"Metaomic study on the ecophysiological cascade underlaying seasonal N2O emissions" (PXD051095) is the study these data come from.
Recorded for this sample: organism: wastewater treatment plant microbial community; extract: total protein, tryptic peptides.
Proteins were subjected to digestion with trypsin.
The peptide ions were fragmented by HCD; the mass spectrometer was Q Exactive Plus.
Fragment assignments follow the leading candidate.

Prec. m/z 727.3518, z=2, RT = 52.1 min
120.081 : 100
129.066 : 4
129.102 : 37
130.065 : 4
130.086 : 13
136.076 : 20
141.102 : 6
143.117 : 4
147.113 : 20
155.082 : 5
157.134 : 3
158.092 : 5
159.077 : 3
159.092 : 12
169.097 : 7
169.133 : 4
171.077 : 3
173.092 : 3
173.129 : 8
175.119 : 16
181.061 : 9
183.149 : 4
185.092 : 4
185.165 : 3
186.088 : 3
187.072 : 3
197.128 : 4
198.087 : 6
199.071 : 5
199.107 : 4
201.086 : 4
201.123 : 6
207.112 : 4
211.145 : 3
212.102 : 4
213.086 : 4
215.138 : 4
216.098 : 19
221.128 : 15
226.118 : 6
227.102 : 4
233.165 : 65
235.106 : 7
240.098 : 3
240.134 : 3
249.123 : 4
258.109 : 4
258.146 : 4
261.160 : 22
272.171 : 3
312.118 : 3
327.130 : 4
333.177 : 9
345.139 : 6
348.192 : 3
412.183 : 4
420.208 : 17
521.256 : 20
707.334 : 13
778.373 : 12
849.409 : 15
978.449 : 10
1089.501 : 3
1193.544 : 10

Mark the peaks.
y1 +K = 147.113 | y3 +GE = 333.177 | y4 +S = 420.208 | y5 +T = 521.256 | y6 +W = 707.334 | y7 +A = 778.373 | y8 +A = 849.409 | y9 +E = 978.449 | y11 +SQ = 1193.544 | b2 +IF = 261.160 | b3 +S = 348.192 | y1-H2O = 129.102 | y1-NH3 = 130.086 | y2-H2O = 258.146 | a2 = 233.165 | internal-GE-CO = 159.077 | internal-EA-CO = 173.092 | internal-GE = 187.072 | internal-SQ-H2O = 198.087 | internal-EA = 201.086 | internal-FS-CO = 207.112 | internal-SQ = 216.098 | internal-FS = 235.106 | internal-QE-H2O = 240.098 | internal-QE = 258.109 | internal-SQE-H2O = 327.130 | internal-SQE = 345.139 | F immonium = 120.081 | W immonium = 159.092

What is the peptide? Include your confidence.
IFSQEAAWTSGEK [almost certain, 99%]

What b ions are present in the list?
b2 and b3.

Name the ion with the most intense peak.
m/z 120.081 = F immonium; the immonium ion of phenylalanine.

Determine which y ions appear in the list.
y1, y3, y4, y5, y6, y7, y8, y9 and y11.